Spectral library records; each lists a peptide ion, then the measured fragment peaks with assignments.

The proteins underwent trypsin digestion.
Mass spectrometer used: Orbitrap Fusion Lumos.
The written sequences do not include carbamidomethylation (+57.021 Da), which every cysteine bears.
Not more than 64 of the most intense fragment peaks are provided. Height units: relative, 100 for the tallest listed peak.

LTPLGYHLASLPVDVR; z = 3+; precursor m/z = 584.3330
- 110.071   8 "Imm-H"
- 125.107   5
- 126.055   3
- 129.102   3
- 142.123   18
- 152.107   10
- 169.133   8
- 175.119   9 "y1"
- 183.149   15 "PL-CO internal"
- 187.144   34 "a2"
- 195.113   3 "y3++"
- 211.144   7 "PL internal"
- 213.087   4
- 215.139   21 "b2"
- 251.150   5 "HL internal"
- 257.161   9 "y2-NH3"
- 258.144   12
- 268.165   7 "PLG internal"
- 274.187   100 "y2"
- 275.170   10
- 310.139   21
- 312.155   12 "PVD internal"
- 341.144   9
- 358.151   16 "GYH internal"
- 389.214   7 "y3"
- 390.198   12
- 403.233   10
- 410.202   5
- 431.229   5 "PLGY internal"
- 438.196   19
- 443.241   3
- 456.208   66
- 469.240   4
- 470.224   3
- 471.235   10 "LGYH internal"
- 487.251   47
- 540.292   15
- 542.271   4
- 566.291   37
- 568.288   49 "PLGYH internal"
- 611.296   3
- 629.302   4
- 653.374   7
- 655.363   3
- 681.371   28 "PLGYHL internal"
- 698.421   9 "y6"
- 724.384   7
- 742.390   4
- 752.408   23
- 785.451   38 "y7"
- 821.431   33
- 839.442   28
- 856.487   62 "y8"
- 906.519   5
- 924.527   9
- 934.515   14
- 952.523   16
- 969.572   34 "y9"
- 1106.631   29 "y10"
- 1263.673   10
- 1326.714   19 "y12"
- 1439.800   17 "y13"
- 1518.845   5 "y14-H2O"
- 1536.851   64 "y14"
Certainty: 99%

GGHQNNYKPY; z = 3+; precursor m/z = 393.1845
- 110.071   29 "Imm-H"
- 115.087   3
- 119.049   4
- 120.081   8
- 129.102   44
- 130.086   6
- 136.076   54 "Imm-Y"
- 147.044   3
- 147.113   8
- 158.092   3
- 165.055   6
- 167.045   7
- 167.093   4
- 173.128   13
- 175.119   14
- 178.061   4
- 182.080   7 "y1"
- 195.088   10
- 201.123   4
- 202.123   5
- 216.584   8
- 226.155   6
- 233.128   3
- 234.098   5 "b3-H2O"
- 236.582   7
- 247.142   3
- 248.115   3
- 252.108   13 "b3"
- 266.124   5
- 269.137   6
- 273.605   4
- 279.134   87 "y2"
- 292.165   5
- 318.122   13
- 320.691   3
- 335.147   6
- 345.131   3
- 346.622   3
- 363.140   5 "b4-NH3"
- 380.167   14 "b4"
- 384.740   4
- 385.233   5
- 407.228   18 "y3"
- 416.300   3
- 432.165   4
- 460.158   5
- 477.183   9 "b5-NH3"
- 494.209   9 "b5"
- 498.215   8
- 511.168   3
- 529.178   14
- 529.383   3
- 574.200   7
- 580.270   6
- 585.243   44
- 591.228   6 "b6-NH3"
- 636.253   8
- 654.267   6
- 655.249   3
- 658.389   3
- 672.276   100
- 709.269   8
- 737.265   6
- 785.478   9
Certainty: 99%

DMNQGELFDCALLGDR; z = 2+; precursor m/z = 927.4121
- 104.052   4 "Imm-M"
- 129.102   3
- 132.076   12
- 158.092   5 "y1-NH3"
- 171.076   17
- 175.119   36 "y1"
- 219.079   36 "a2"
- 219.101   4
- 226.082   10
- 229.063   3 "b2-H2O"
- 243.108   21 "NQ internal"
- 247.074   18 "b2"
- 274.084   4
- 283.104   4
- 290.145   5 "y2"
- 298.103   4
- 300.128   3 "NQG internal"
- 315.129   6 "QGE internal"
- 330.140   4 "y3-NH3"
- 344.093   3 "b3-NH3"
- 345.157   5 "CAL internal"
- 347.101   4 "DCA internal"
- 347.166   41 "y3"
- 357.124   3
- 361.119   13 "b3"
- 365.179   4
- 378.143   9
- 394.134   7
- 395.119   5
- 411.186   3
- 412.147   6
- 429.169   4 "NQGE internal"
- 441.151   4
- 443.225   5 "y4-NH3"
- 460.187   5 "DCAL internal"
- 460.251   32 "y4"
- 472.149   3 "b4-NH3"
- 489.178   6 "b4"
- 512.142   3
- 529.166   5 "b5-NH3"
- 546.198   5 "b5"
- 573.336   13 "y5"
- 607.255   3
- 644.373   11 "y6"
- 658.214   5 "b6-NH3"
- 675.245   3 "b6"
- 738.839   3 "y13-NH3++"
- 753.275   3
- 771.288   3 "b7-NH3"
- 787.386   3
- 799.109   3
- 804.400   75 "y7"
- 901.415   3 "y8-H2O"
- 919.427   66 "y8"
- 1066.496   100 "y9"
- 1076.493   3
- 1161.573   4 "y10-H2O"
- 1179.580   80 "y10"
- 1290.609   4 "y11-H2O"
- 1308.623   26 "y11"
- 1347.602   3
- 1365.642   91 "y12"
- 1476.680   7 "y13-NH3"
- 1493.713   4 "y13"
Certainty: 99%

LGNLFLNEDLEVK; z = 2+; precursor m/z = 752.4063
- 120.081   9 "Imm-F"
- 129.102   5 "y1-H2O"
- 130.086   5 "y1-NH3"
- 147.113   13 "y1"
- 171.113   15 "b2"
- 172.071   8 "GN internal"
- 183.113   4
- 200.139   17 "NL-CO internal"
- 228.133   8 "NL internal"
- 233.164   8 "LF-CO internal"
- 240.134   7
- 243.133   4 "LE internal"
- 244.092   7 "NE internal"
- 246.181   17 "y2"
- 257.160   7 "a3"
- 261.159   9 "LF internal"
- 273.158   3
- 285.155   100 "b3"
- 313.152   5
- 340.150   3 "EDL-H2O internal"
- 353.218   12
- 357.216   9 "y3-H2O"
- 358.162   6 "EDL internal"
- 359.119   10 "NED internal"
- 370.244   24 "a4"
- 375.219   9 "y3"
- 387.202   26
- 398.238   12 "b4"
- 415.195   10 "y7-NH3++"
- 432.222   7 "GNLF internal"
- 455.178   4
- 469.193   2
- 472.203   13 "LNED internal"
- 472.288   5
- 487.200   3 "EDLE internal"
- 488.308   22 "y4"
- 500.286   23
- 504.240   3
- 517.311   6 "a5"
- 528.280   10 "b5-NH3"
- 545.306   8 "b5"
- 584.218   4
- 585.296   3
- 586.276   2
- 601.247   15
- 603.334   14 "y5"
- 619.270   7
- 697.306   4
- 700.314   4
- 714.336   13
- 732.374   18 "y6"
- 813.397   3
- 829.389   4 "y7-NH3"
- 844.369   3
- 846.418   53 "y7"
- 861.397   8
- 942.474   3 "y8-NH3"
- 959.502   79 "y8"
- 1088.558   5 "y9-H2O"
- 1106.570   78 "y9"
- 1116.553   4
- 1219.654   15 "y10"
- 1229.637   3
- 1390.719   7 "y12"
Certainty: 99%

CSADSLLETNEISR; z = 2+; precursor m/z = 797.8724
- 129.066   4
- 133.043   13 "a1"
- 139.050   2
- 147.112   3
- 157.061   9
- 159.076   2 "SA internal"
- 175.053   4
- 175.119   8 "y1"
- 201.123   2 "SL internal"
- 202.064   2
- 203.048   3
- 210.086   3
- 220.075   20 "a2"
- 230.058   9 "b2-H2O"
- 244.092   3 "NE internal"
- 245.124   2 "y2-NH3"
- 248.069   21 "b2"
- 262.150   10 "y2"
- 274.102   5 "SAD internal"
- 284.070   3
- 301.096   20 "b3-H2O"
- 319.107   18 "b3"
- 343.133   3
- 345.139   3 "ETN internal"
- 369.175   2
- 375.234   9 "y3"
- 416.120   4 "b4-H2O"
- 417.106   2
- 434.133   16 "b4"
- 438.197   3
- 456.207   3
- 485.139   2
- 486.130   3
- 502.199   4
- 503.148   9
- 504.277   4 "y4"
- 521.166   5 "b5"
- 571.218   2
- 587.275   2
- 588.244   3
- 589.229   2
- 598.219   3
- 606.256   2 "a6"
- 611.771   3
- 616.235   5 "b6-H2O"
- 618.317   12 "y5"
- 634.253   2 "b6"
- 701.354   2 "y6-H2O"
- 719.366   45 "y6"
- 830.402   7 "y7-H2O"
- 831.383   4 "y7-NH3"
- 848.409   71 "y7"
- 943.477   3 "y8-H2O"
- 944.471   3 "y8-NH3"
- 961.492   100 "y8"
- 1056.552   2
- 1074.575   36 "y9"
- 1143.593   4 "y10-H2O"
- 1161.608   44 "y10"
- 1258.626   3 "y11-H2O"
- 1276.635   35 "y11"
- 1329.665   4 "y12-H2O"
- 1347.672   28 "y12"
- 1434.699   6 "y13"
Certainty: 99%

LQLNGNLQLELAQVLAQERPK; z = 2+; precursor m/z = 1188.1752
- 126.055   4
- 157.097   4
- 175.118   5
- 178.213   4
- 185.091   4
- 217.132   8
- 227.102   6
- 228.134   7
- 242.149   9 "b2"
- 245.128   7
- 288.201   10
- 296.125   4
- 314.133   9
- 327.200   6
- 374.171   16
- 379.197   4
- 396.222   6
- 400.265   3 "y3"
- 445.208   10
- 478.263   4
- 495.289   5
- 496.280   5
- 513.303   5
- 514.228   5
- 518.287   3
- 532.240   8
- 571.798   5
- 595.336   4
- 601.247   5
- 606.281   4
- 612.370   4
- 623.317   8 "b6-NH3"
- 657.362   4 "y5"
- 674.383   38
- 728.406   10 "y6"
- 841.495   7 "y7"
- 886.459   26
- 940.553   8 "y8"
- 973.502   12
- 1011.570   3
- 1067.586   4 "y19++"
- 1068.115   3
- 1068.608   9 "y9"
- 1095.530   5
- 1113.544   7
- 1139.673   8 "y10"
- 1140.655   7
- 1141.585   27
- 1143.580   4
- 1180.168   5
- 1238.636   85
- 1252.734   8 "y11"
- 1253.712   6
- 1317.664   5
- 1335.687   100
- 1381.760   15 "y12"
- 1422.735   4
- 1423.724   4
- 1494.869   8 "y13"
- 1495.853   8
- 1622.920   12 "y14"
- 1648.831   6
- 1649.815   15
- 2375.317   30
Certainty: 99%